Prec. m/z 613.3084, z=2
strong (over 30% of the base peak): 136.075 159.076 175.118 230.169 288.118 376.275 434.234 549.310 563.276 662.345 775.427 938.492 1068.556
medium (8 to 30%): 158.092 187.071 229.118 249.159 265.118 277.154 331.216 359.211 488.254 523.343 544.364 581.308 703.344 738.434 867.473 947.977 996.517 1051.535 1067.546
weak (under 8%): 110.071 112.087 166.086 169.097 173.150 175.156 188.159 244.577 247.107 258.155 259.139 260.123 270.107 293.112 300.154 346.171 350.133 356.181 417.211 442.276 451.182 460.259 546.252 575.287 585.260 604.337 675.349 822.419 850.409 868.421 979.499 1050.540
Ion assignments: 175.118 = y1 +R | 434.234 = y4 +AST | 563.276 = y5 +E | 662.345 = y6 +V | 775.427 = y7 +L | 938.492 = y8 +Y | 159.076 = b2 +TG | 288.118 = b3 +E | 451.182 = b4 +Y | 158.092 = y1-NH3 | 258.155 = y2-H2O | 259.139 = y2-NH3 | 346.171 = y3-NH3 | 417.211 = y4-NH3 | 270.107 = b3-H2O | 546.252 = b5-H2O | 260.123 = a3 | 187.071 = internal-GE | 229.118 = internal-VE | 249.159 = internal-YL-CO | 265.118 = internal-EY-CO | 277.154 = internal-YL | 293.112 = internal-EY | 300.154 = internal-VEA | 350.133 = internal-GEY | 112.087 = Imm-R-NH3 | 136.075 = Imm-Y
Candidate sequences:
  TGEYLVEASTR | 0.99
Modifications: none | Theoretical neutral mass: 1224.5986 Da | Cleavages seen: 7 of 10 | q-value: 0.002 | Measured neutral mass: 1224.602 Da

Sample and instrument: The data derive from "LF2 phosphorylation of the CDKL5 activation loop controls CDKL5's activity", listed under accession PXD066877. The sample is from Chlamydomonas reinhardtii. Sample details: method: TMT 6-plex, Q Exactive Plus. Cleavage enzyme: trypsin. MS2 fragmentation method: HCD.